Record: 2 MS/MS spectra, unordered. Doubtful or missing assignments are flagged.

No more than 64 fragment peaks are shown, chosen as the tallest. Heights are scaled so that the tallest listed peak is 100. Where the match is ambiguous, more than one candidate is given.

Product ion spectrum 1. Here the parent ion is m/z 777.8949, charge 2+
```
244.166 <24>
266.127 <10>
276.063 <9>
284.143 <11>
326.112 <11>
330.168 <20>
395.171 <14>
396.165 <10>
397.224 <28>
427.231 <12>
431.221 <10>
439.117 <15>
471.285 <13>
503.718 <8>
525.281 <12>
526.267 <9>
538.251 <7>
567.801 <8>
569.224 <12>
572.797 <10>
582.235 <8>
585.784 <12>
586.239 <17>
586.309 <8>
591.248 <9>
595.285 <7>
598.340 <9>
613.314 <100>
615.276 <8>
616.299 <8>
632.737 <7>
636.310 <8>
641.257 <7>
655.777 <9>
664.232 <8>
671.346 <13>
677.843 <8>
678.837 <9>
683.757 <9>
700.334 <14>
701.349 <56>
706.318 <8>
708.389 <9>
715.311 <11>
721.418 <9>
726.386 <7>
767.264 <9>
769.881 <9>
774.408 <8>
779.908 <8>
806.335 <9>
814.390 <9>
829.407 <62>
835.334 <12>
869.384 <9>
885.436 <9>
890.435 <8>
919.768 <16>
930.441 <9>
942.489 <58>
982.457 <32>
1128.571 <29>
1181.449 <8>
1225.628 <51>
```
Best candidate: SIEPWLQN[Deamidated]DNIPK
Estimated confidence: 0.80
Other contenders: SIEPWLQNDN[Deamidated]IPK, 0.15
Same sequence; the site is what is uncertain.
Explained peaks under the best match: 244.166 y2, 471.285 y4, 701.349 y6, 829.407 y7, 942.489 y8, 1128.571 y9, 1225.628 y10, 613.314 y10++, 677.843 y11++, 330.168 b3, 726.386 b6, 595.285 b5-H2O, 397.224 int. PWL, 525.281 int. PWLQ, 526.267 int. IEPW

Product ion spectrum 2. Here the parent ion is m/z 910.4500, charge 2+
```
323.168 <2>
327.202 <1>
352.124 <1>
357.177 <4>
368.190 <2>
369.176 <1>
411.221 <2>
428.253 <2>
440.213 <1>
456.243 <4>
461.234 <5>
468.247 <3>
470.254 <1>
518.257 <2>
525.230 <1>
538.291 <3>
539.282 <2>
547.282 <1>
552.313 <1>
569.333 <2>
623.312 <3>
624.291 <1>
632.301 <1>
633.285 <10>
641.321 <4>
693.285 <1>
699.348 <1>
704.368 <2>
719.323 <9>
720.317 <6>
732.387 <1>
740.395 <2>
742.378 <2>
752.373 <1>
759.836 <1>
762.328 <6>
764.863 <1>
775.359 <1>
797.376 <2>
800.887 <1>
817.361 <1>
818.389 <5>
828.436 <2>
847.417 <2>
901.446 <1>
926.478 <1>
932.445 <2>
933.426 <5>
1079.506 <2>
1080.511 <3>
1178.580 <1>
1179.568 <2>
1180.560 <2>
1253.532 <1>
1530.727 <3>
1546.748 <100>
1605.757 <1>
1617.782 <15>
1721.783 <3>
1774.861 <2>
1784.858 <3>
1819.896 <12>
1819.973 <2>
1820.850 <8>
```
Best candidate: TTAPNGVVFNVSGN[Deamidated]QDAK
Estimated confidence: 0.75
Other contenders: TTAPNGVVFN[Deamidated]VSGNQDAK, 0.10
Same sequence; the site is what is uncertain.
Explained peaks under the best match: 461.234 y4, 633.285 y6, 720.317 y7, 933.426 y9, 1080.511 y10, 1179.568 y11, 1546.748 y15, 1617.782 y16, 641.321 b7, 740.395 b8, 764.863 y15-H2O++, 800.887 y16-NH3++, 525.230 b6-NH3, 623.312 b7-H2O, 624.291 b7-NH3, 901.446 p-H2O++, 368.190 int. PNGV

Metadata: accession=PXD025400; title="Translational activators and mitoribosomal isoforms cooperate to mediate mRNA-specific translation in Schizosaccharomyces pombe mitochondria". Sample organism: Schizosaccharomyces pombe 927. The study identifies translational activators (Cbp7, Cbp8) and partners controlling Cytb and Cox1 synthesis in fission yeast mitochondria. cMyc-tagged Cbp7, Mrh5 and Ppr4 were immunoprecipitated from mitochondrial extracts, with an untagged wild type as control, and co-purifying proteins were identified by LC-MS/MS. Experimental condition: material: mitochondria; extract: anti-cMyc immunoprecipitate. Digestion enzyme: trypsin. Run on timsTOF Pro.